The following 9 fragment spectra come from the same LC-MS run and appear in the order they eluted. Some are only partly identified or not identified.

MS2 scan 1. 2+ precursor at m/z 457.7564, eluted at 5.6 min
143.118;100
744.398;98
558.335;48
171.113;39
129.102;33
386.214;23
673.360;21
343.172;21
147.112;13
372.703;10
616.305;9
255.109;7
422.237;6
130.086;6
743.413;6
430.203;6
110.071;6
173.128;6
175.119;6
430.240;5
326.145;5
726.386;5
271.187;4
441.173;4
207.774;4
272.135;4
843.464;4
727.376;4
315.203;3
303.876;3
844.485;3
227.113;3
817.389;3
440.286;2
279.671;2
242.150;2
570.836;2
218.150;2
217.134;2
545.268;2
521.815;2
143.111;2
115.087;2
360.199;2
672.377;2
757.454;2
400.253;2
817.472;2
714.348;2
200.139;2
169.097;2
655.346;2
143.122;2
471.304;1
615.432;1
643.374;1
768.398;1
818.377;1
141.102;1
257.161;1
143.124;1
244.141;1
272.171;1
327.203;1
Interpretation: AVAN(+0.98)SRPAK - 99%
Bond coverage: 8 of 8 | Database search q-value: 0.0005 | Observed mass: 913.498 Da
Assignments: y1-18 129.102, y1-17 130.086, internal PA-28 141.102, a2 143.118, y1 147.112, internal PA 169.097, b2 171.113, y2-18 200.139, y2 218.150, b3 242.150, internal SR 244.141, y5^2 279.671, y3 315.203, y7^2 372.703, y8^2 422.237, internal AN(+0.98)SR 430.203, y4 471.304, y5 558.335, y6-18 655.346, y6 673.360, y7-18 726.386, y7-17 727.376, y7 744.398, b8 768.398, y8 843.464

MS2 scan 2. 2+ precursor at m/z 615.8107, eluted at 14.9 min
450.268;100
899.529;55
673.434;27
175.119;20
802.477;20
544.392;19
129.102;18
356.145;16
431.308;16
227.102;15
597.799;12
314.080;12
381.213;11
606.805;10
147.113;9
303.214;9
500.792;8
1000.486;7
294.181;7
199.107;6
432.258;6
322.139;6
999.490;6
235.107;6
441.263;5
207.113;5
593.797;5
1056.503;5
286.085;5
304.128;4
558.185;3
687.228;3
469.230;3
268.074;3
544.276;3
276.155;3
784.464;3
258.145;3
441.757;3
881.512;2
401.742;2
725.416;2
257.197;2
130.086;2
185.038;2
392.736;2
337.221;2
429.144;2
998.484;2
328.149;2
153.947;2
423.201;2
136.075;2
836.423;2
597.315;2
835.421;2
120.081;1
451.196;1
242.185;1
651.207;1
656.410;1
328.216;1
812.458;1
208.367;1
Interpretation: C(+39.99)STPEEIKKR - 75% or anything else - 25%
Observed mass: 1229.607 Da
Assignments: y1 175.119, internal TP 199.107, internal PE 227.102, internal IK 242.185, internal KK 257.197, y2 303.214, b3-18 314.080, internal TPE 328.149, y5-18^2 328.216, y5^2 337.221, internal PEE 356.145, y6-18^2 392.736, y6^2 401.742, b4 429.144, y3 431.308, y7-18^2 441.263, y7-17^2 441.757, y7^2 450.268, internal PEEI 469.230, y8^2 500.792, y4 544.392, b5 558.185, prec-18^2 606.805, y5-17 656.410, y5 673.434, b6 687.228, internal PEEIKK 725.416, y6-18 784.464, y6 802.477, y7-18 881.512, y7 899.529, b9 1056.503

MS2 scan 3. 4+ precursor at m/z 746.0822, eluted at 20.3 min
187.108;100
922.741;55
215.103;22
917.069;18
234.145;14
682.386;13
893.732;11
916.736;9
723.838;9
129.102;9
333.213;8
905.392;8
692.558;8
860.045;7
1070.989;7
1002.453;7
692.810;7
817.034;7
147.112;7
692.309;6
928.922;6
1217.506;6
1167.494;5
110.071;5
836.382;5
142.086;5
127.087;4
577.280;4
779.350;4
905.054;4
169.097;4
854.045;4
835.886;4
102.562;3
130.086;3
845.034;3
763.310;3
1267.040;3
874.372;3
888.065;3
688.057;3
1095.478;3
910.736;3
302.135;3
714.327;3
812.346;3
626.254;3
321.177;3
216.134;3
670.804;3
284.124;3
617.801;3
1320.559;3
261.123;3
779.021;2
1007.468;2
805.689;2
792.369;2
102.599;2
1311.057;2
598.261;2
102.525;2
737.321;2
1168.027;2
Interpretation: DVSTENGHHFWSHPDREKEDEDVSK selected as M+1 - 90% or DVSTEN(+0.98)GHHFWSHPDREKEDEDVSK - 5%
The extra dalton could be deamidation or an isotope peak.
Bond coverage: 18 of 24 | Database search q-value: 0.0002 | Observed mass: 2980.300 Da (M+1 peak)
Assignments for the first candidate: immonium H 110.071, y1-18 129.102, y1-17 130.086, y1 147.112, a2 187.108, b2 215.103, y2-18 216.134, y2 234.145, b3-18 284.124, b3 302.135, y3 333.213, y5 577.280, y10^2 617.801, y6 692.309, y17^3 714.327, y12^2 723.838, y19^3 779.021, y19^3 iso1 779.350, y13^2 792.369, y20^3 817.034, y14^2 835.886, y14^2 iso1 836.382, b21^3 845.034, y21^3 860.045, y22^3 893.732, y23^3 922.741, y15^2 928.922, y16^2 1002.453, y17^2 1070.989, y19^2 1168.027, b21^2 1267.040

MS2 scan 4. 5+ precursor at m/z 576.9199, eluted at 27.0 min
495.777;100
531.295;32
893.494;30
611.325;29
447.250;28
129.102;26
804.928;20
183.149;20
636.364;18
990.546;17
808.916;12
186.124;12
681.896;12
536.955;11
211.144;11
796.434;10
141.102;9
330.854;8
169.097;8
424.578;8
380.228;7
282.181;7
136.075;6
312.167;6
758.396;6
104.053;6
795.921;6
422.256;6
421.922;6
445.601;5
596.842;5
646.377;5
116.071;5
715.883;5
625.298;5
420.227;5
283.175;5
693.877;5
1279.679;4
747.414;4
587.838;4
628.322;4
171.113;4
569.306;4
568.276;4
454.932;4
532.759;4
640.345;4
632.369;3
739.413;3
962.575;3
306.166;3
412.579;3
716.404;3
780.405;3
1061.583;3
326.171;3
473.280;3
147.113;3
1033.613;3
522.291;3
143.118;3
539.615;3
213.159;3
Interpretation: GSGKPSRPSKPIVAMDPIAPPGKPQNPR selected as M+1 - 90%
Bond coverage: 12 of 27 | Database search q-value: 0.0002 | Observed mass: 2879.563 Da (M+1 peak)
Assignments: immonium M 104.053, internal AP-28 141.102, internal VA-28 143.118, internal AP 169.097, internal VA 171.113, internal PI-28 183.149, internal GK 186.124, internal PI 211.144, internal IV 213.159, internal PIA 282.181, internal GKP 283.175, y5^2 306.166, b4-18 312.167, internal DPI 326.171, y9^3 330.854, internal PPGK 380.228, y12^3 424.578, y8^2 447.250, b14^3 454.932, y9^2 495.777, y10^2 531.295, b16^3 536.955, b17^3 569.306, y11^2 587.838, b12^2 596.842, y5 611.325, y12^2 636.364, b13^2 646.377, b14^2 681.896, y13^2 693.877, y6 739.413, b15^2 747.414, b16-18^2 795.921, y7 796.434, b16^2 804.928, y8 893.494, y9 990.546, y10 1061.583

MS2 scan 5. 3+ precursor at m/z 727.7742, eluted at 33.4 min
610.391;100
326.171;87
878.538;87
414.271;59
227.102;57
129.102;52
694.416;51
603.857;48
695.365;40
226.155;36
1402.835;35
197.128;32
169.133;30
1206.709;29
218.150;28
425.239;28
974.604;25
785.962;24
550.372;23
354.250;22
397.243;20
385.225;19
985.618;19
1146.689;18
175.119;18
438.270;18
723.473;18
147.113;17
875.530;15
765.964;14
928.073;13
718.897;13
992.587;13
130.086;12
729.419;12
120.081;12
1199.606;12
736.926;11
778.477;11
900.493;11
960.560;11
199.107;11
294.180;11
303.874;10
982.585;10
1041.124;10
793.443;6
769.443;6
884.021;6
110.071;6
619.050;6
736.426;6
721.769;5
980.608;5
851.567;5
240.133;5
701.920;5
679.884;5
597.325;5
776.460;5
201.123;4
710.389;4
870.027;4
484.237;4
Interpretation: VPEVPKKPVPEEKIPVPVAK selected as M+1 - 99%
Bond coverage: 15 of 19 | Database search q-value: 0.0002 | Observed mass: 2180.301 Da (M+1 peak)
Assignments: y1-18 129.102, y1-17 130.086, y1 147.113, a2 169.133, b2 197.128, internal PE-28 199.107, y2-17 201.123, y2 218.150, internal PK 226.155, internal PE 227.102, internal PVP 294.180, b3 326.171, internal PKK 354.250, y4-17 397.243, y4 414.271, b4 425.239, b8^2 438.270, internal PEEK 484.237, internal PKKPV 550.372, internal PEEKI 597.325, y11^2 603.857, y6 610.391, y17^3 619.050, y19^3 694.416, y13^2 701.920, prec-17^3 721.769, y7 723.473, b13^2 729.419, y14^2 765.964, b7 778.477, b14^2 785.962, y8 851.567, y16-17^2 870.027, b8 875.530, y16^2 878.538, b16^2 884.021, y17^2 928.073, b9 974.604, y9 980.608, y18^2 992.587, y19^2 1041.124, y11 1206.709, y13 1402.835

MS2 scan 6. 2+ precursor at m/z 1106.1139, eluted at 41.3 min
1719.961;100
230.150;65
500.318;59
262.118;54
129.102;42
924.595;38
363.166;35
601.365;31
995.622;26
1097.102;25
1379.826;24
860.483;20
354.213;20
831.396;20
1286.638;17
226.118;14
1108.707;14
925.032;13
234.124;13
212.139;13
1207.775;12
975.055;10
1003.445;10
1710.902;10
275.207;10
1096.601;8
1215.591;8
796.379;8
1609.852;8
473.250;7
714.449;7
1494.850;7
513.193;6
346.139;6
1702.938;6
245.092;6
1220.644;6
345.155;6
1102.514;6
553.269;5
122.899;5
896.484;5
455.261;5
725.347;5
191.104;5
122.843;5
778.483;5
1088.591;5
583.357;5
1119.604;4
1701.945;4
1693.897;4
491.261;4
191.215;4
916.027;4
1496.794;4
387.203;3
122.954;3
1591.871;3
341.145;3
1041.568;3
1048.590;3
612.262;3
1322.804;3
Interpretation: NFTKPQDGDVIAPLITPQKK selected as M+1 - 99%
Bond coverage: 15 of 19 | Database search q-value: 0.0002 | Observed mass: 2210.213 Da (M+1 peak)
Assignments: y1-18 129.102, internal TK-18 212.139, internal PQ 226.118, internal TK 230.150, a2 234.124, b2-17 245.092, b2 262.118, y2 275.207, internal PQD 341.145, b3-18 345.155, b3-17 346.139, internal KPQ 354.213, b3 363.166, internal TKPQ 455.261, b4-18 473.250, b4 491.261, y4 500.318, internal PQDGD 513.193, y5-18 583.357, y5 601.365, internal PQDGDV 612.262, y6 714.449, b7 831.396, y16^2 860.483, y17-17^2 916.027, y18^2 975.055, y9 995.622, b9 1003.445, y19^2 1048.590, prec-18^2 1096.601, prec-17^2 1097.102, b10 1102.514, y10 1108.707, y11 1207.775, b11 1215.591, b12 1286.638, y12 1322.804, y13 1379.826, y14 1494.850, b15 1609.852, y16-18 1701.945, y16-17 1702.938, b16 1710.902, y16 1719.961

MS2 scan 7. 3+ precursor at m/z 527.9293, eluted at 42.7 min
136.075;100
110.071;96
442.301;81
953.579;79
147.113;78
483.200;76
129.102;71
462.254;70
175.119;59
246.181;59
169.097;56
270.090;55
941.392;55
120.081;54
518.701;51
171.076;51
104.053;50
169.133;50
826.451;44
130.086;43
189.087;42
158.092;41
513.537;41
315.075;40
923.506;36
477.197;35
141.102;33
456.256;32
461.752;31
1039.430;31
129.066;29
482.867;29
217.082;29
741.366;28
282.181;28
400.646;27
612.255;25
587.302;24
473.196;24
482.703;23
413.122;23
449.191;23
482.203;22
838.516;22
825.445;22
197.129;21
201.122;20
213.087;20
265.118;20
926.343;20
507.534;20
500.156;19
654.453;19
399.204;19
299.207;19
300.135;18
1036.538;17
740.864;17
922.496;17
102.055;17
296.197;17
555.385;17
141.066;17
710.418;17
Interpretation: TDDC(+57.02)HPW(+15.99)VLPVVK - 65% or TDDC(+57.02)HP(+15.99)WVLPVVK - 5% or anything else - 30%
Localization is not certain.
Observed mass: 1580.766 Da
Assignments for the first candidate: immonium H 110.071, y1-18 129.102, y1-17 130.086, y1 147.113, a2 189.087, b2 217.082, y2 246.181, internal PVV 296.197, internal PW(+15.99)V 399.204, internal DC(+57.02)H 413.122, y4 442.301, y5 555.385, y6 654.453, y12^2 740.864, y12^2 iso1 741.366, y8 953.579

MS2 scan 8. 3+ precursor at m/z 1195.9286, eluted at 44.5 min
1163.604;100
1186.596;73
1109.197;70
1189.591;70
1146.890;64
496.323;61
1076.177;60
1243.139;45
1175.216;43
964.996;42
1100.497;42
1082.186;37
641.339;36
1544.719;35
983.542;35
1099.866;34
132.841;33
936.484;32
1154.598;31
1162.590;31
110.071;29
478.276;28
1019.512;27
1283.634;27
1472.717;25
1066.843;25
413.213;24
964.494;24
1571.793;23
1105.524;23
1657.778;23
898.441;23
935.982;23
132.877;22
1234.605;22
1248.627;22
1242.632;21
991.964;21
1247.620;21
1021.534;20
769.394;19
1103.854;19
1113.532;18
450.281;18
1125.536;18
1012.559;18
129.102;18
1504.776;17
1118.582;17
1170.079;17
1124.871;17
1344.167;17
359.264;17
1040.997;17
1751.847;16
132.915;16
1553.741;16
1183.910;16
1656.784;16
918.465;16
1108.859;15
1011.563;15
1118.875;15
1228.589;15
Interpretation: VLQHYQESDKGEELGPGNVQKEVSSSFDHVIK selected as M+2 - 85% or anything else - 15%
Bond coverage: 14 of 31 | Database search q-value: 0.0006 | Observed mass: 3584.764 Da (M+2 peak)
Assignments: immonium H 110.071, y1-18 129.102, y3 359.264, a4 450.281, b4 478.276, y4 496.323, b5 641.339, b6 769.394, b7 898.441, y17^2 935.982, y17^2 iso1 936.484, y18^2 964.494, y18^2 iso1 964.996, y9 1019.512, b19^2 1040.997, b9 1100.497, y10 1118.582, y22-17^2 1170.079, prec-17^3 1189.591, b10 1228.589, y23^2 1242.632, y23^2 iso1 1243.139, y11 1247.620, y11 iso1 1248.627, b28^2 1544.719, y28^2 1553.741, b14 1656.784, b14 iso1 1657.778

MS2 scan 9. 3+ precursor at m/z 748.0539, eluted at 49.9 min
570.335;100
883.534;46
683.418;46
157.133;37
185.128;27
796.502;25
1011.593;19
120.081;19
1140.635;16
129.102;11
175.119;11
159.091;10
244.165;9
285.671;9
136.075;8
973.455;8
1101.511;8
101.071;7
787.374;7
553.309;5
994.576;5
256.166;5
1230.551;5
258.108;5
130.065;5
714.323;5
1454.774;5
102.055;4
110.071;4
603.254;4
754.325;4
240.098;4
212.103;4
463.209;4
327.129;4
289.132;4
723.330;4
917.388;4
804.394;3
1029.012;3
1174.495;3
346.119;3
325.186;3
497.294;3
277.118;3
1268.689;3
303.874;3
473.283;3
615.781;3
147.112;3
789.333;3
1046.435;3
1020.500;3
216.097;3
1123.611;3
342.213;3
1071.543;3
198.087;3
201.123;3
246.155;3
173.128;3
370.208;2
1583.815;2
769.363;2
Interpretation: ALANC(+57.02)KEWQEQSIIPNLAR selected as M+1 - 99%
Bond coverage: 15 of 18 | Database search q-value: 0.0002 | Observed mass: 2241.140 Da (M+1 peak)
Assignments: immonium Q 101.071, immonium E 102.055, a2 157.133, immonium W 159.091, internal SI-28 173.128, y1 175.119, b2 185.128, internal QS-18 198.087, internal SI 201.123, internal PN 212.103, internal QS 216.097, internal QE-18 240.098, y2 246.155, b3 256.166, internal QE 258.108, y5^2 285.671, internal C(+57.02)K 289.132, internal IPN 325.186, y6^2 342.213, internal ANC(+57.02) 346.119, b4 370.208, y4 473.283, y9-18^2 497.294, y5-17 553.309, y5 570.335, b10^2 615.781, y6 683.418, b12-18^2 714.323, b12^2 723.330, b7-18 769.363, b7 787.374, y7 796.502, y8 883.534, b8 973.455, y9 1011.593, y17-17^2 1020.500, y17^2 1029.012, b9 1101.511, y10-17 1123.611, y10 1140.635, b10 1230.551, y11 1268.689, y12 1454.774, y13 1583.815

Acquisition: The sample derives from Homo sapiens. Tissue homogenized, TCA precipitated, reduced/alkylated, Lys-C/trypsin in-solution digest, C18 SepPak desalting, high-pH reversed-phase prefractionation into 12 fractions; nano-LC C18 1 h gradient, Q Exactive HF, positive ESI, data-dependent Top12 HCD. Conditions of this sample: material: right atrium biopsy; clinical group: mitral valve regurgitation; fraction: 4. Digestion was done with trypsin. Fragmentation by HCD.